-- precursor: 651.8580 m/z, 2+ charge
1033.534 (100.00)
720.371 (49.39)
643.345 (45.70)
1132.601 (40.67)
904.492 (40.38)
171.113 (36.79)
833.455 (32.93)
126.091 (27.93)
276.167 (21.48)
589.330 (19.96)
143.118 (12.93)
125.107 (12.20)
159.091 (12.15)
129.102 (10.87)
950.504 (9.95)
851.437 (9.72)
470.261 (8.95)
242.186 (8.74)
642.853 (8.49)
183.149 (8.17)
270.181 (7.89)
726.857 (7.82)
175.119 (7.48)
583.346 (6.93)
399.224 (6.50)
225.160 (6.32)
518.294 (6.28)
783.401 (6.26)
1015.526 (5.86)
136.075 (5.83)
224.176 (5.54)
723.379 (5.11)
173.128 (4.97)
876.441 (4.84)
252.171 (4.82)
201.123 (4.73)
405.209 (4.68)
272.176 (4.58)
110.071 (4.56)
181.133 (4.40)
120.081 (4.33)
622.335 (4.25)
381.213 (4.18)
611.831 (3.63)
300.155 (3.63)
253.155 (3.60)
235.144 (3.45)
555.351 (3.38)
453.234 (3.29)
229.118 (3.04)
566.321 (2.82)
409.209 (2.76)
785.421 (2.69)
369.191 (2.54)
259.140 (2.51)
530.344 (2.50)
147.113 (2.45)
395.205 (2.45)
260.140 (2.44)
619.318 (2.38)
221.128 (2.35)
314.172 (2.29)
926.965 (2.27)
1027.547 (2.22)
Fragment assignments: [(175.119, "y1"), (276.167, "y2"), (405.209, "y3"), (518.294, "y4"), (589.330, "y5"), (720.371, "y6"), (833.455, "y7"), (904.492, "y8"), (1033.534, "y9"), (1132.601, "y10"), (171.113, "b1"), (270.181, "b2"), (399.224, "b3"), (470.261, "b4"), (583.346, "b5"), (785.421, "b7"), (1027.547, "b9"), (259.140, "y2-NH3"), (1015.526, "y9-H2O"), (252.171, "b2-H2O"), (253.155, "b2-NH3"), (381.213, "b3-H2O"), (453.234, "b4-NH3"), (566.321, "b5-NH3"), (143.118, "a1"), (242.186, "a2"), (555.351, "a5"), (642.853, "p-H2O++"), (643.345, "p-NH3++"), (201.123, "int VE-CO"), (229.118, "int VE"), (300.155, "int VEA"), (314.172, "int EAI")]
Best match: [+42.0106]-KVEAIMAIETR (90%)
Modifications: acetylation on the N-terminus | Precursor error: +0.1 ppm | Share of listed intensity explained: 73% | Order taken from the database: none

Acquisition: The origin of the sample is Prevotella intermedia ATCC 25611 = DSM 20706. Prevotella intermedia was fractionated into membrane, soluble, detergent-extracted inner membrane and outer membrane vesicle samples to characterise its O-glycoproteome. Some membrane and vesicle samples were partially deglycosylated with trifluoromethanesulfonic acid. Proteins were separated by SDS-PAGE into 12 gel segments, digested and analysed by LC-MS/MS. Enzymatic digestion was performed using trypsin. These spectra were measured on Orbitrap Fusion Lumos.